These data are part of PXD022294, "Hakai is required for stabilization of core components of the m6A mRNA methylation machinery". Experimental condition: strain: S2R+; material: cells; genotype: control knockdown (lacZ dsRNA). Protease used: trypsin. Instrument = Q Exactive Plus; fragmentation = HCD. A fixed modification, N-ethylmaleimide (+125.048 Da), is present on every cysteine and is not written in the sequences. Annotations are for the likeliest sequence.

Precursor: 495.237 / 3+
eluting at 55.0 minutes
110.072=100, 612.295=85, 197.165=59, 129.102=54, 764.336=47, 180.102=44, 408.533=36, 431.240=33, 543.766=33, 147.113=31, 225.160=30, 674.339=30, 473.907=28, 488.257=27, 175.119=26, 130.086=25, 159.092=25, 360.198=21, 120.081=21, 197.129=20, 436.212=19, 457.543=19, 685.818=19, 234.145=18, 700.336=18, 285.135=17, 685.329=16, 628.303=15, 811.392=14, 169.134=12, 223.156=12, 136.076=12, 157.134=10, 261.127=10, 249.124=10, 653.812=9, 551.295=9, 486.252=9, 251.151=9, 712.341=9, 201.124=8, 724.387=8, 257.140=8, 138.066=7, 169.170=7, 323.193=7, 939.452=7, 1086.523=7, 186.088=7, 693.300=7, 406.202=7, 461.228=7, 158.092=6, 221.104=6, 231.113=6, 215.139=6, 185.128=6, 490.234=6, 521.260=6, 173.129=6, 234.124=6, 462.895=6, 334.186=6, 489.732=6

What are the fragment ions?
175.119 = y1 +R, 360.198 = y3 +GQ, 488.257 = y4 +Q, 674.339 = y5 +W, 811.392 = y6 +H, 406.202 = y6++, 939.452 = y7 +Q, 1086.523 = y8 +F, 543.766 = y8++, 612.295 = y9++ +H, 408.533 = y9+++, 685.818 = y10++ +M[Oxidation], 457.543 = y10+++, 261.127 = b2 +LM[Oxidation], 158.092 = y1-NH3, 653.812 = y10-CH4SO++, 197.129 = b2-CH4SO, 334.186 = b3-CH4SO, 473.907 = precursor-CH4SO+++, 110.072 = immonium H, 120.081 = immonium F, 159.092 = immonium W

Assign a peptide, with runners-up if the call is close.
LM[Oxidation]HFQHWQGQR - almost certain